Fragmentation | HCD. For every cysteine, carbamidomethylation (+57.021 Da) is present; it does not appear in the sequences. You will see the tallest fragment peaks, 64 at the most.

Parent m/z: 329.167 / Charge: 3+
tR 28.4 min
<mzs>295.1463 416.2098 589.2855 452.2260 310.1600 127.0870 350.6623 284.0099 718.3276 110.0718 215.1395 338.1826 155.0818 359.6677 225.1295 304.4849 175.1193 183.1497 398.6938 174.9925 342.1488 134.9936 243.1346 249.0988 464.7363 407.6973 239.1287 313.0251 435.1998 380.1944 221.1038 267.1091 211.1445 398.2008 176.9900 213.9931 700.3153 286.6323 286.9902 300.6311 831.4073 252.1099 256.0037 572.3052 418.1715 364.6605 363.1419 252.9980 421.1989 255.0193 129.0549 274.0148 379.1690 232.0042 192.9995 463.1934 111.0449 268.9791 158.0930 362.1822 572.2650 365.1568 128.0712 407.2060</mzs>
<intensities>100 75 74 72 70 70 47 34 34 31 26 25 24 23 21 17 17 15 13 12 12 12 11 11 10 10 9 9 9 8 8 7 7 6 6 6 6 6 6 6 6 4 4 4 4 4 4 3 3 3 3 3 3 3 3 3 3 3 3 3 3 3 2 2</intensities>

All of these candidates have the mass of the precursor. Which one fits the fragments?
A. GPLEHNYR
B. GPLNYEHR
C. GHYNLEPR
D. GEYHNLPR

Pick A, GPLEHNYR.

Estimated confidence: high
Fragment assignments:
175.1193: y1
338.1826: y2
452.2260: y3
589.2855: y4
295.1463: y4 2+
718.3276: y5
359.6677: y5 2+
831.4073: y6
416.2098: y6 2+
464.7363: y7 2+
310.1600: y7 3+
155.0818: b2
158.0930: y1-NH3
435.1998: y3-NH3
286.6323: y4-NH3 2+
700.3153: y5-H2O
350.6623: y5-H2O 2+
407.2060: y6-H2O 2+
407.6973: y6-NH3 2+
127.0870: a2
183.1497: internal PL-CO
211.1445: internal PL
215.1395: internal LE-CO
243.1346: internal LE
249.0988: internal EH-H2O
252.1099: internal HN
267.1091: internal EH
362.1822: internal LEH-H2O
380.1944: internal LEH
110.0718: imm. H